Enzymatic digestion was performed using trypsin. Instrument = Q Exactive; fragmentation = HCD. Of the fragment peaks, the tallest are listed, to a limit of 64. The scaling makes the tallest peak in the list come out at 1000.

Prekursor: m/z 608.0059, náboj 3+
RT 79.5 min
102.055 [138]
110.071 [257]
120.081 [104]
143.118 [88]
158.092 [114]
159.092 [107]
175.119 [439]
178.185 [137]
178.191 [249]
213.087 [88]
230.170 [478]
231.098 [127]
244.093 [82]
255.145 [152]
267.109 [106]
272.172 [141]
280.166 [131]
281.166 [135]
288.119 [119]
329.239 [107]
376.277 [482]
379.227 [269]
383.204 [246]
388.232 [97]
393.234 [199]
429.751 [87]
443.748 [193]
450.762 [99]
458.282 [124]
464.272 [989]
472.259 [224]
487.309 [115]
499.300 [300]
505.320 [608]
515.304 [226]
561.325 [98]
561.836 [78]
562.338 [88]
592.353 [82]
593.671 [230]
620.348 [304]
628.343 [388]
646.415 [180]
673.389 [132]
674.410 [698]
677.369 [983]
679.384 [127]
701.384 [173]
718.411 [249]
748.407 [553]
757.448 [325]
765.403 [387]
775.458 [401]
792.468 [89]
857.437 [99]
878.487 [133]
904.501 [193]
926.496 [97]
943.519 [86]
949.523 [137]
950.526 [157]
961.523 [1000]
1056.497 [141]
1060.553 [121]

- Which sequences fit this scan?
  [+229.1629]-YAPLTEGLAGDEK[+229.1629]
Estimated probability: 99%
Competing matches: none

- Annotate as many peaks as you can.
  102.055 imm E
213.087 TE-H2O internal
230.170 cleaved tag
231.098 TE internal
244.093 AGD internal
288.119 TEG internal
376.277 y1
393.234 b1
464.272 b2
487.309 y2-H2O
505.320 y2
561.325 b3
620.348 y3
646.415 a4
674.410 b4
677.369 y4
748.407 y5
757.448 b5-H2O
775.458 b5
904.501 b6
943.519 b7-H2O
961.523 b7

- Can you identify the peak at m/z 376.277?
  The peak at m/z 376.277 belongs to y1, i.e. the last residue (K), charge 1+.

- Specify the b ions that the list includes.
  b1, b2, b3, b4, b5, b6 and b7.